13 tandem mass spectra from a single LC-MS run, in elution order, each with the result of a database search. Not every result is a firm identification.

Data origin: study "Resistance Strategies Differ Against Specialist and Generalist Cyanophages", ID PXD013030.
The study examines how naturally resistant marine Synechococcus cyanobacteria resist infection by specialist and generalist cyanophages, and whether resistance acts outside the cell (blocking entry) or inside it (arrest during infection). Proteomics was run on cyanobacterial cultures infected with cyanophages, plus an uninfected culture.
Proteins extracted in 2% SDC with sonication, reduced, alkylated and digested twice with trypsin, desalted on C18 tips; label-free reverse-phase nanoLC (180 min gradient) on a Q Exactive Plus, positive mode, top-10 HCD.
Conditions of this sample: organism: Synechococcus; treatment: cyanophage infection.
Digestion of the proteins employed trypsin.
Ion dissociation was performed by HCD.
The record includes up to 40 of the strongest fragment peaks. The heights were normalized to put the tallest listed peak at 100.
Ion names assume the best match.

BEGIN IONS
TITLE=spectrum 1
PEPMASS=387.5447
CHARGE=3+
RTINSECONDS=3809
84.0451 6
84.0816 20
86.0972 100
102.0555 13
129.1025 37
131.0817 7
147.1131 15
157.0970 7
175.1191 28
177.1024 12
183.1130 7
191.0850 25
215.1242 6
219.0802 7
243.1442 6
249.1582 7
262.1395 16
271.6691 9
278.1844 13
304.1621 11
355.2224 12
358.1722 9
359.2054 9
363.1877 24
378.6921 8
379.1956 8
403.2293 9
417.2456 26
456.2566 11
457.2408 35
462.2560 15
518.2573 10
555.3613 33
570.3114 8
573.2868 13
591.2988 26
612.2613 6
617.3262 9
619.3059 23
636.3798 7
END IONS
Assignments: y1 (147.1131); y2 (262.1395); y3 (363.1877); y4 (462.2560); y5 (591.2988); b2 (243.1442); b3 (358.1722); b4 (457.2408); y1-18 (129.1025); y5-18 (573.2868); immonium E-18 (84.0451); immonium K-17 (84.0816); immonium L/I (86.0972); immonium E (102.0555)
Best match: [Carbamidomethyl]-GKDVIEVTDK
Match probability: 60%
Runners-up: GK[Carbamidomethyl]DVIEVTDK (prob. 15%); something else (prob. 25%)
Localization is not certain.

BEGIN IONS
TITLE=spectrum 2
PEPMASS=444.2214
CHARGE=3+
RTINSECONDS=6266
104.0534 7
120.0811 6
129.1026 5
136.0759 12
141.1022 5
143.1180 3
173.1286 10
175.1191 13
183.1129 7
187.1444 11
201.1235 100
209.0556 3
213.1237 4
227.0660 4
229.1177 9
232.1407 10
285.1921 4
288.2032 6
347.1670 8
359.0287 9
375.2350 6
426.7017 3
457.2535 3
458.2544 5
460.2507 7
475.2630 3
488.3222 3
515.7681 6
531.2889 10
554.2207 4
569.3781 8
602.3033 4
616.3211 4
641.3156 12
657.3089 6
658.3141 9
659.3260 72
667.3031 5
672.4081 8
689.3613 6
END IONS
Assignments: y1 (175.1191); y2 (232.1407); y3 (347.1670); y4 (460.2507); y5 (531.2889); b5 (554.2207); b6 (667.3031); immonium M (104.0534)
Best match: GTHEELMALDGR at M+2
Match probability: 90%

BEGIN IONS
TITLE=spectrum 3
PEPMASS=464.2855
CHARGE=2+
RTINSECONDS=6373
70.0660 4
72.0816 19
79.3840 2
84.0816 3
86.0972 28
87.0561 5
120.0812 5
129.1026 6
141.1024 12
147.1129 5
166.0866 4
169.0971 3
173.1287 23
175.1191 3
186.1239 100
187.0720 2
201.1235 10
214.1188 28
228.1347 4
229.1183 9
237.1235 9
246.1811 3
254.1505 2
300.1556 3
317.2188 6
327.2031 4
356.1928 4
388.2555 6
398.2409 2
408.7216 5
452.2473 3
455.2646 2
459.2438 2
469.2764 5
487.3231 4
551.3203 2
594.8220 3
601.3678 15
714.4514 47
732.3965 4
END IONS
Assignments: y1 (147.1129); y2 (246.1811); y3 (317.2188); y4 (388.2555); y5 (487.3231); y6 (601.3678); y7 (714.4514); b2 (214.1188); b3 (327.2031); y1-18 (129.1026); a1 (87.0561); a2 (186.1239); int(LN) (228.1347); int(NVAA) (356.1928); int(LNVA) (398.2409); immonium V (72.0816); immonium K-17 (84.0816); immonium L/I (86.0972)
Best match: [Carbamidomethyl]-GVLNVAAVK
Match probability: 70%
Runners-up: something else (prob. 30%)

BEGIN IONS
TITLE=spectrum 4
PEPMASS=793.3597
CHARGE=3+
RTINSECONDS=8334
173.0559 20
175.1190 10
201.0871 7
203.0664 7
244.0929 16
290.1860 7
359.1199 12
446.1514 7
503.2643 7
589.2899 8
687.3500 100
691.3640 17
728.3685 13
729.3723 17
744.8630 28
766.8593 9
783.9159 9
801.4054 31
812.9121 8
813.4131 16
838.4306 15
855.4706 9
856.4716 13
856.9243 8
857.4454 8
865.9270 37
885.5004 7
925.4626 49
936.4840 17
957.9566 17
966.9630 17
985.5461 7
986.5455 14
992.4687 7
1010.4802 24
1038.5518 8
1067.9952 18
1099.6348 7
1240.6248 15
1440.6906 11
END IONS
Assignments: y1 (175.1190); y8^2 (503.2643); y10^2 (589.2899); y12^2 (687.3500); y13^2 (744.8630); y14^2 (801.4054); y15^2 (865.9270); y16^2 (966.9630); y17^2 (1010.4802); y18^2 (1067.9952); b2 (173.0559); b3 (244.0929); b4 (359.1199); b5 (446.1514); y15-18^2 (856.9243); y16-18^2 (957.9566); int(DS) (203.0664)
Best match: DGADSW[Oxidation]EIDPVGDRQPSNFTR
Match probability: 90%

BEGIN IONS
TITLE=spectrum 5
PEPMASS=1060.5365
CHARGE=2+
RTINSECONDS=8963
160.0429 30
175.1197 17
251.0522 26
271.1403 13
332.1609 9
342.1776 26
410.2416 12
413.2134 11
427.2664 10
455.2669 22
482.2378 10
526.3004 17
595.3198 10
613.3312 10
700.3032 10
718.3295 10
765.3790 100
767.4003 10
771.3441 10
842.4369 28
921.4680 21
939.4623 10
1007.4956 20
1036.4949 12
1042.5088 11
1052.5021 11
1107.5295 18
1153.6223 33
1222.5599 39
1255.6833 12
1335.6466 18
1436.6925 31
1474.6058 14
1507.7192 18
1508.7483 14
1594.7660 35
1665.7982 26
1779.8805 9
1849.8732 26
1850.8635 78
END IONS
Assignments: y7 (765.3790); y9 (921.4680); y10 (1036.4949); y11 (1107.5295); y12 (1222.5599); y13 (1335.6466); y14 (1436.6925); y15 (1507.7192); y16 (1594.7660); y17 (1665.7982); b4 (271.1403); b5 (342.1776); b7 (526.3004); b8 (613.3312); b8-18 (595.3198); b10-18 (767.4003)
Best match: GAAAALASATIDADGVPSGYTP[Oxidation]K
Match probability: 35%
Runners-up: GAAAALASATIDADGVP[Oxidation]SGYTPK (prob. 35%); something else (prob. 30%)
Localization is not certain.

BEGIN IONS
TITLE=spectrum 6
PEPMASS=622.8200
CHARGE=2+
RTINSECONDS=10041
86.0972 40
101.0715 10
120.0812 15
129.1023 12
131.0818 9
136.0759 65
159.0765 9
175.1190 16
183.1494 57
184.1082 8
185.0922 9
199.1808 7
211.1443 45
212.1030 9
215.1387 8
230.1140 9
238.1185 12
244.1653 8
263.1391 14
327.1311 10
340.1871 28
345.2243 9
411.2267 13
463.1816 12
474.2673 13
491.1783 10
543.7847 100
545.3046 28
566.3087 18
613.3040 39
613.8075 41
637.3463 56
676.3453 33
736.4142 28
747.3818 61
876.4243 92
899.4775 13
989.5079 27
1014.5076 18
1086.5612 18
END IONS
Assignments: y1 (175.1190); y3 (345.2243); y4 (474.2673); y5 (545.3046); y6 (676.3453); y7 (747.3818); y8 (876.4243); y9 (989.5079); y10 (1086.5612); y10^2 (543.7847); b2 (159.0765); b3-18 (238.1185); a2 (131.0818); p-18^2 (613.8075); int(PL-28) (183.1494); int(PL) (211.1443); int(PLE) (340.1871); int(PLEA) (411.2267); int(PLEAMA) (613.3040); immonium L/I (86.0972)
Best match: GTPLEAMAEAVR
Match probability: 99%

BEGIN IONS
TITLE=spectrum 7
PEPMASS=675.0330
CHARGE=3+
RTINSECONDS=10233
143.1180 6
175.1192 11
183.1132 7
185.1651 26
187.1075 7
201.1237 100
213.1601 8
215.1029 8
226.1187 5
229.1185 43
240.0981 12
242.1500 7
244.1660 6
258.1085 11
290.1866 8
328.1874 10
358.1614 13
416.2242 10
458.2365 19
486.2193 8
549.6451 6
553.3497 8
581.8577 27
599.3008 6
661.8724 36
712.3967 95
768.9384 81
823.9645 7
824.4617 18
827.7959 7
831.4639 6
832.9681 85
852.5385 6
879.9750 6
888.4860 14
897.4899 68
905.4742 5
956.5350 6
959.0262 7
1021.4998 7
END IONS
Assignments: y1 (175.1192); y4 (416.2242); y8 (852.5385); y10^2 (553.3497); y11^2 (581.8577); y12^2 (661.8724); y13^2 (712.3967); y14^2 (768.9384); y15^2 (832.9681); y16^2 (897.4899); b2 (229.1185); b3 (358.1614); b4 (486.2193); b5 (599.3008); y15-18^2 (823.9645); y15-17^2 (824.4617); y16-18^2 (888.4860); a2 (201.1237); int(EQ-18) (240.0981); int(QL) (242.1500); int(EQ) (258.1085)
Best match: DLEQLTC[Carbamidomethyl]GPRPLLIGPSR at M+1
Match probability: 99%

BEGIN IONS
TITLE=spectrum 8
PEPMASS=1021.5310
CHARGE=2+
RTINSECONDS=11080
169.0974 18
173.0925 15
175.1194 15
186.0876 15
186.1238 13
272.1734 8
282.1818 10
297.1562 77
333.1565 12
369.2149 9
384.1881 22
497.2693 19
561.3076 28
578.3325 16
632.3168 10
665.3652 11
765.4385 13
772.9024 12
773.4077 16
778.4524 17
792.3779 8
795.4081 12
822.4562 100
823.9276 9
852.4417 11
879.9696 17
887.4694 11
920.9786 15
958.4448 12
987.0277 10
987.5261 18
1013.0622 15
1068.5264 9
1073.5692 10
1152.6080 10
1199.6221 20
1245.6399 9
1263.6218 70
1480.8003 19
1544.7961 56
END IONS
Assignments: y5 (561.3076); y7 (795.4081); y11 (1263.6218); y11^2 (632.3168); y14 (1544.7961); y14^2 (772.9024); y17^2 (920.9786); b4 (369.2149); b5 (497.2693); b7 (665.3652); b8 (778.4524); y11-64 (1199.6221); y14-64 (1480.8003); int(PAL) (282.1818); int(PAQ) (297.1562); int(SPAQ) (384.1881); int(PAQPAL) (578.3325); y14^2 iso1 (773.4077)
Best match: ISPAQPALPQGWSFPVM[Oxidation]AK at M+1
Match probability: 90%

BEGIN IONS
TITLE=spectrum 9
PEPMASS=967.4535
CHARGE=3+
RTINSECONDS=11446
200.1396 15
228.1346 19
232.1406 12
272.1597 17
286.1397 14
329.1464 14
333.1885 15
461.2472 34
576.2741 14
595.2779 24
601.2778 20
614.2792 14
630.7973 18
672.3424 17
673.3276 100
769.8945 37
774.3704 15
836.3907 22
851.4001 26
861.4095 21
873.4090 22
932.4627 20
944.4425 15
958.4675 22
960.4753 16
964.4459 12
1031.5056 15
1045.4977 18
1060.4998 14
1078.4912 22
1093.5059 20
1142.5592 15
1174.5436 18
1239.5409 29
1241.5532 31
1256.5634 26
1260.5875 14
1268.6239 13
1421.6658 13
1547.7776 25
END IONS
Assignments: no ion series assigned
Best match: unknown

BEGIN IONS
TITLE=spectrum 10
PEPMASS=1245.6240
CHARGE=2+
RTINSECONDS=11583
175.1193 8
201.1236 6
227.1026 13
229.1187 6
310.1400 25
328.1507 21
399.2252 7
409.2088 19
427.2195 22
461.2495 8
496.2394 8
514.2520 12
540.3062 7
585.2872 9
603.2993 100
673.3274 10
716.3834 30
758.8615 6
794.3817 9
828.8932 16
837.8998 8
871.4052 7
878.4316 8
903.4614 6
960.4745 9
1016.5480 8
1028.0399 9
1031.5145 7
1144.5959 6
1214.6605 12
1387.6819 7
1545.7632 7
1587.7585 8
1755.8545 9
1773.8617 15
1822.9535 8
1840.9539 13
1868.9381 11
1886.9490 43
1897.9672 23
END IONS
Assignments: y6 (603.2993); y7 (716.3834); b2 (229.1187); b8 (871.4052); b12 (1387.6819); b13^2 (758.8615); b14 (1587.7585); b14^2 (794.3817); b15^2 (837.8998); b16 (1773.8617); b17 (1886.9490); y6-18 (585.2872); y18-64 (1897.9672); b15-18^2 (828.8932); b16-18 (1755.8545); b16-18^2 (878.4316); b17-64 (1822.9535); b17-18 (1868.9381); a2 (201.1236); int(PE) (227.1026); int(PET-18) (310.1400); int(PET) (328.1507); int(VIEG) (399.2252); int(PETV) (427.2195); int(PETVS) (514.2520)
Best match: EVIEGDDLKQM[Oxidation]LEASVLPETVSA at M+1
Match probability: 90%

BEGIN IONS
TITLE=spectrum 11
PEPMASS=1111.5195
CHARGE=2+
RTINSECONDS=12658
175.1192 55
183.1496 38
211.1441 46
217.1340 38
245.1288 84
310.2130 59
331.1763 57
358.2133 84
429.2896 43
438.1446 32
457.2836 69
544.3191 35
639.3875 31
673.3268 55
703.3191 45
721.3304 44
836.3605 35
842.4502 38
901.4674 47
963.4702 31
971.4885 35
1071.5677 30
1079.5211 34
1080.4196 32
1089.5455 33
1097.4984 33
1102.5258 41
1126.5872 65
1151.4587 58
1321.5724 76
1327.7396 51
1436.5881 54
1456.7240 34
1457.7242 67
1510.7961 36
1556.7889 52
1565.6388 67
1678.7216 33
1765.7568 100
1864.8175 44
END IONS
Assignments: y5 (721.3304); y6 (836.3605); y8 (1080.4196); y9 (1151.4587); y11 (1321.5724); y12 (1436.5881); y13 (1565.6388); y14 (1678.7216); y15 (1765.7568); y16 (1864.8175); b2 (245.1288); b3 (358.2133); b4 (457.2836); b5 (544.3191); b8 (901.4674); b10 (1071.5677); y2-18 (331.1763); y5-18 (703.3191); b6-18 (639.3875); a2 (217.1340); a4 (429.2896); p-18^2 (1102.5258); int(PI-28) (183.1496); int(PI) (211.1441); int(PIV) (310.2130)
Best match: FPIVSIEDGLAEDDWEGW[Oxidation]K
Match probability: 40%
Runners-up: FPIVSIEDGLAEDDW[Oxidation]EGWK (prob. 35%); something else (prob. 25%)
Localization is not certain.

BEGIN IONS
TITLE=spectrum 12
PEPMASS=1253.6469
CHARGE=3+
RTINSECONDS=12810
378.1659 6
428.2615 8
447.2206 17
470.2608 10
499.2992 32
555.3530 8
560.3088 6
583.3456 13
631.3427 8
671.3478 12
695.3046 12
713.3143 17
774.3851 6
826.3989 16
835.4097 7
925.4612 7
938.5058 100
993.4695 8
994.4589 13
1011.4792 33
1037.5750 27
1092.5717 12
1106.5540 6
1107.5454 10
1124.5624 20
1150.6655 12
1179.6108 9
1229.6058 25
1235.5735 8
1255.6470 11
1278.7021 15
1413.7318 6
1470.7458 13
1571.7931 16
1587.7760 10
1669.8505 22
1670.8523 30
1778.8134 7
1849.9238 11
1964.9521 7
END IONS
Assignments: y4 (499.2992); y6 (671.3478); y9 (938.5058); y10 (1037.5750); y11 (1150.6655); b6 (583.3456); y13-17^2 (631.3427); a6 (555.3530)
Best match: LLGEAVPDLTLHTAC[Carbamidomethyl]IDESLNTDGAIVPGIGDPVQR at M+2
Match probability: 60%
Runners-up: something else (prob. 40%)

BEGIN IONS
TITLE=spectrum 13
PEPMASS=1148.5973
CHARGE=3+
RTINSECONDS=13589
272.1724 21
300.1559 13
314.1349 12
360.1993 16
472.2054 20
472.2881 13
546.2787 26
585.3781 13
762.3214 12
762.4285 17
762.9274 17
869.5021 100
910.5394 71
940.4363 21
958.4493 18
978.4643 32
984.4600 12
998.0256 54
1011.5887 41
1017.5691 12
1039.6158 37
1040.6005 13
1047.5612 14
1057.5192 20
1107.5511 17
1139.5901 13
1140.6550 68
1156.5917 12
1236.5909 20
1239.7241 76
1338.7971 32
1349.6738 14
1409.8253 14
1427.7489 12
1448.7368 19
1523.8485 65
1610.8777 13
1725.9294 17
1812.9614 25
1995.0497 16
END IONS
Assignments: y2 (272.1724); y4 (472.2881); y5 (585.3781); y8 (910.5394); y9 (1011.5887); y14 (1523.8485); y14^2 (762.4285); y15 (1610.8777); y19 (1995.0497); y19^2 (998.0256); y20^2 (1047.5612); b10 (1107.5511); b11 (1236.5909); b12 (1349.6738); b13 (1448.7368); int(ALD) (300.1559); int(PTD) (314.1349); int(PTDAS) (472.2054); y14^2 iso1 (762.9274)
Best match: LQALDNYFAAEIVPTDASPSTNLTPEVLSLPR at M+1
Match probability: 90%